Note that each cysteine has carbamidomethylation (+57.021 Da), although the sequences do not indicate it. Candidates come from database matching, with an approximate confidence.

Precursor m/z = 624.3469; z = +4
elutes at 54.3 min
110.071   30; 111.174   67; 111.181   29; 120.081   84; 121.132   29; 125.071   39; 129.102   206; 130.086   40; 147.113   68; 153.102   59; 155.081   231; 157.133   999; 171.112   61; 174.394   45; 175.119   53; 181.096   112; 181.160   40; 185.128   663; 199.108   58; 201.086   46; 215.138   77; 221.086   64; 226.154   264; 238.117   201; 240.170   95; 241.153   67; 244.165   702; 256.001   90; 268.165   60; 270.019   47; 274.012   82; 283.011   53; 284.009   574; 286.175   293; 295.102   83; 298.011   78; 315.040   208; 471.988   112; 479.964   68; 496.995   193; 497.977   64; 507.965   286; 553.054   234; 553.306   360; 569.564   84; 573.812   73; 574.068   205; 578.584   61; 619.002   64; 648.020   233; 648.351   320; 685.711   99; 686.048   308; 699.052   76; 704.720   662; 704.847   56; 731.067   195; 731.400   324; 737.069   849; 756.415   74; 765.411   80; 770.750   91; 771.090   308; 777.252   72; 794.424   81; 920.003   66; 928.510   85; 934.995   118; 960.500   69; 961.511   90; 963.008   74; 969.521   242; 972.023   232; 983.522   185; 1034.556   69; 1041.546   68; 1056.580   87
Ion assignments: y1 147.113, y2 244.165, y16(3+) 619.002, y17(3+) 648.020, y18(3+) 685.711, y19(2+) 1056.580, y19(3+) 704.720, y20(3+) 737.069, y20(4+) 553.054, y21(3+) 770.750, b2 185.128, b3 286.175, y1-H2O 129.102, y1-NH3 130.086, y2-H2O 226.154, y17-NH3(2+) 963.008, b3-H2O 268.165, a2 157.133, y20(4+) M+1 553.306, y17(3+) M+1 648.351
Peptide call: ALTPGLSWLLQRMQARAAGQTPK
Chance of being right: 0.90
Could also be: -
Chemical formula: C110H184N34O30S; Mass error: -2.1 ppm; Matched intensity: 49%; Backbone bonds with an ion: 8 of 22; Protein's organism: Homo sapiens

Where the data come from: The sample under study is from Homo sapiens. Cleaved with trypsin. The fragments were produced by HCD.